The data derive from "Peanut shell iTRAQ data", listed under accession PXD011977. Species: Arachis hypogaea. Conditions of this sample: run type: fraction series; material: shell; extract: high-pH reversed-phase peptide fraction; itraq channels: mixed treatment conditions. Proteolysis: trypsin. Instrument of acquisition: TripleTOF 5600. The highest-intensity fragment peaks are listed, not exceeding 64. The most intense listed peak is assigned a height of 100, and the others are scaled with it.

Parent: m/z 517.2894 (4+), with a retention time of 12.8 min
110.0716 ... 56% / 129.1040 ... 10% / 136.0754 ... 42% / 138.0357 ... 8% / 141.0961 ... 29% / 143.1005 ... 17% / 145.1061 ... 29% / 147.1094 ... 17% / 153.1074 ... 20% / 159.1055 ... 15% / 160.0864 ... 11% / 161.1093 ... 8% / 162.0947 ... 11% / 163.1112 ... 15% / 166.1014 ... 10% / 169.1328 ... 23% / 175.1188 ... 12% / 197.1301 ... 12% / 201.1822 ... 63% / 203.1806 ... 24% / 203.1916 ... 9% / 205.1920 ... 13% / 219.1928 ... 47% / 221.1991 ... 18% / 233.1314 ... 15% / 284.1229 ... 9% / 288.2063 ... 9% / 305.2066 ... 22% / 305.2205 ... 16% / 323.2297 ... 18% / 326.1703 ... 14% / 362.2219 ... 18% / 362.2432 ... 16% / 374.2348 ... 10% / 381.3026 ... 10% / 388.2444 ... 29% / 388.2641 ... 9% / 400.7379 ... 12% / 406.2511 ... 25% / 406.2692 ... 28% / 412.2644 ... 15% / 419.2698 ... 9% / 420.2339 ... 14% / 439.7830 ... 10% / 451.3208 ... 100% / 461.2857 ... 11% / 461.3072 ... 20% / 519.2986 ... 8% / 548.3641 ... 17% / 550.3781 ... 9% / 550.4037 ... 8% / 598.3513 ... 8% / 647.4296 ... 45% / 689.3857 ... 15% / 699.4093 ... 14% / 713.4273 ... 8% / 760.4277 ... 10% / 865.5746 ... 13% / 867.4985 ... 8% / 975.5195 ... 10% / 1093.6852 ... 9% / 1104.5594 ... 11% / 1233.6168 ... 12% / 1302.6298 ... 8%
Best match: [+304.2054]-TPEGAQAALM[+15.9949]EPVK[+304.2054]
Confidence: 90%
Calculated mass: 2065.1339 Da | Matched intensity: 18% | Backbone bonds with an ion: 6 of 13 | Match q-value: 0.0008 | Residues the ladder does not order: P2-G4, Q6-E11
What each peak is: [(451.3208, "y1"), (550.3781, "y2"), (647.4296, "y3"), (406.2692, "b1"), (689.3857, "b4"), (760.4277, "b5")]